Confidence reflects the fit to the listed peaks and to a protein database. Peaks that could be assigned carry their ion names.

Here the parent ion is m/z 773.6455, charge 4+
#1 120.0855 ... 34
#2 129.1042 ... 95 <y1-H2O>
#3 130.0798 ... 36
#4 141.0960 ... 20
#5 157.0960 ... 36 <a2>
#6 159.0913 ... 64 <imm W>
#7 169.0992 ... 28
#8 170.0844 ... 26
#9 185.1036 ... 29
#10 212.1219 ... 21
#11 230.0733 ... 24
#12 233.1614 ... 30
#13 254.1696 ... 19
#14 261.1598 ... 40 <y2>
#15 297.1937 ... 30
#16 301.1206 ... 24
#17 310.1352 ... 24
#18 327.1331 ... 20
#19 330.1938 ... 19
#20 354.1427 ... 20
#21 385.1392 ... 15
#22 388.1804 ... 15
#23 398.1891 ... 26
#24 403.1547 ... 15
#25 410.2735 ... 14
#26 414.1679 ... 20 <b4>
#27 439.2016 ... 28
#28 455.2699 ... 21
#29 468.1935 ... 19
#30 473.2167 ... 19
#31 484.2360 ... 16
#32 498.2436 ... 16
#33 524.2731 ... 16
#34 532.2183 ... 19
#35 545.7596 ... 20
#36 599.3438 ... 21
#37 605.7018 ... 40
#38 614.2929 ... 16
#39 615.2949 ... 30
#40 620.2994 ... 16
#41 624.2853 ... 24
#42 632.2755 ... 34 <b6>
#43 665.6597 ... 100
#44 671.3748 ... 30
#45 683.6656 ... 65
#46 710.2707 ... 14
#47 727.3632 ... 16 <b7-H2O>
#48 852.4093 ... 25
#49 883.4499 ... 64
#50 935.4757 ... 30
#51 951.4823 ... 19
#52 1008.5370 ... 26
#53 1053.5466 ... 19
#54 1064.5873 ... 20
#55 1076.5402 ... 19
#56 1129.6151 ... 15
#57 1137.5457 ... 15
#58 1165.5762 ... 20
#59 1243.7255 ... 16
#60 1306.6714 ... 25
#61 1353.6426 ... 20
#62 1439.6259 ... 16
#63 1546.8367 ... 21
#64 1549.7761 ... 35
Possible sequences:
1. SPNDAFISAPAKIETPVGPRNEGQPAWNK - weak
Observed mass: 3090.553 Da

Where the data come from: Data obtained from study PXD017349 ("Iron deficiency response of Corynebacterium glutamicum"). Taxon: Corynebacterium glutamicum ATCC 13032. Sample details: strain: ATCC 13032; genotype: wild type; material: cells; medium: glucose minimal medium; time: late exponential phase; treatment: regular iron; dose: 36 µM iron. Enzyme used for proteolysis: trypsin. The mass spectrometer used for acquisition was TripleTOF 6600.